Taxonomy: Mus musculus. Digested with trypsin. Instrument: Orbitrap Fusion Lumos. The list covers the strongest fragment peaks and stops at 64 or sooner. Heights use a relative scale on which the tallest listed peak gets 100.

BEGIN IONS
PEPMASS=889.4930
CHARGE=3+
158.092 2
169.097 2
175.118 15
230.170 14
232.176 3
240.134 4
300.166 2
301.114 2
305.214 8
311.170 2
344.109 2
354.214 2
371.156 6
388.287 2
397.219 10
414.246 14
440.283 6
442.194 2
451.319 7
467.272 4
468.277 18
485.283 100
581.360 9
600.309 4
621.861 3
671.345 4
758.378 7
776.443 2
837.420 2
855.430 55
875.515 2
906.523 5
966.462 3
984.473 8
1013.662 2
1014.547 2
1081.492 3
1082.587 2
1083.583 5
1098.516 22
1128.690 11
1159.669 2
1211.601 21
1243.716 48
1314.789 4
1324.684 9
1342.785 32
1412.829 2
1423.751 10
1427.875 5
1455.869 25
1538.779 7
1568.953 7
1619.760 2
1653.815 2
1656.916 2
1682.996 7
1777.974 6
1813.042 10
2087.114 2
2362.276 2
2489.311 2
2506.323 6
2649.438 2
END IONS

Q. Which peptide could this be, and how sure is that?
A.
1. [TMTpro]-YIK[TMTpro]DDVILNEPSADAPAAR, probability 0.99

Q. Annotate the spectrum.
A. 158.092 is y1-NH3, 169.097 is internal AP, 175.118 is y1, 240.134 is internal APA, 300.166 is y3-NH3, 305.214 is intact tag, 311.170 is internal APAA, 371.156 is internal PSAD, 397.219 is y4-NH3, 414.246 is y4, 440.283 is a1, 442.194 is internal PSADA, 468.277 is b1, 485.283 is y5, 581.360 is b2, 600.309 is y6, 671.345 is y7, 758.378 is y8, 776.443 is internal IK[TMTpro]DD, 837.420 is y9-H2O, 855.430 is y9, 906.523 is b10 2+, 966.462 is y10-H2O, 984.473 is y10, 1013.662 is b3, 1081.492 is y11-NH3, 1082.587 is b14-H2O 2+, 1098.516 is y11, 1128.690 is b4, 1211.601 is y12, 1243.716 is b5, 1314.789 is a6, 1324.684 is y13, 1342.785 is b6, 1423.751 is y14, 1427.875 is a7, 1455.869 is b7, 1538.779 is y15, 1568.953 is b8, 1653.815 is y16, 1682.996 is b9